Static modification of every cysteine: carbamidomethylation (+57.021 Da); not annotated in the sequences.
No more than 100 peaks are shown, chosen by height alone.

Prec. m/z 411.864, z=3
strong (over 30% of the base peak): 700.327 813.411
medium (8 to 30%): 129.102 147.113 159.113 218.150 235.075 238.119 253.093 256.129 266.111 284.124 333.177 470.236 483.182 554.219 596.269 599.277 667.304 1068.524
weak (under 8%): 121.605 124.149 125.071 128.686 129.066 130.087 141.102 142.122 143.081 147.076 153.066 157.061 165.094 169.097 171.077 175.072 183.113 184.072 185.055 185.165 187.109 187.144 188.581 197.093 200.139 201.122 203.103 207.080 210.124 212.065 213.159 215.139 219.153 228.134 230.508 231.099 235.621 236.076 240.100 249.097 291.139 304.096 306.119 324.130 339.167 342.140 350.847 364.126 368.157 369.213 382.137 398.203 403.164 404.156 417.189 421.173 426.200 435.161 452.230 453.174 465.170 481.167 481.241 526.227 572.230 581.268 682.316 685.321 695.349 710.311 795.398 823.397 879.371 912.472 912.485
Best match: M(ox)SSVITEHDAK 99%
Mods: oxidation on M1 | Chemical formula: C50H84N14O20S | Calculated monoisotopic mass: 1232.5707 Da | Taxon: Trichoplusia ni | Precursor neutral mass: 1232.570 Da
Peak annotations: 700.327 [y6], 813.411 [y7], 470.236 [y4], 599.277 [y5], 218.150 [y2], 483.182 [internal-TEHD], 253.093 [internal-HD], 159.113 [internal-SV-28], 333.177 [y3], 1068.524 [y10-18], 129.102 [y1-18], 147.113 [y1], 235.075 [b2], 185.165 [internal-VI-28], 207.080 [a2], 382.137 [internal-EHD], 364.126 [internal-EHD-18], 682.316 [y6-18], 452.230 [y4-18], 368.157 [internal-TEH], 403.164 [b4-18], 130.087 [y1-17], 187.109 [internal-SV], 581.268 [y5-18], 324.130 [internal-HDA], 235.621 [y4(2+)], 912.485 [y8], 187.144 [internal-IT-28], 215.139 [internal-IT], 304.096 [b3-18], 795.398 [y7-18], 157.061 [internal-SS-18], 175.072 [internal-SS], 200.139 [y2-18], 291.139 [y5-18(2+)], 203.103 [internal-TE-28], 398.203 [y7-18(2+)], 171.077 [b2-64], 421.173 [b4], 481.241 [internal-ITEH], 213.159 [internal-VI], 453.174 [internal-EHDA], 219.153 [y2 iso1], 231.099 [internal-TE], 236.076 [b2 iso1], 201.122 [y2-17], 169.097 [internal-SV-18], 147.076 [internal-SS-28]

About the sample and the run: The study's record names Spodoptera frugiperda and Trichoplusia ni. Experimental condition: strain: High Five; material: cells; extract: tryptic peptides, high pH reversed-phase prefractionated; method: MaxQuant Andromeda peak list, HCD FTMS. Protease for the digest: trypsin. Note that fragments of known charge are reported as if singly charged.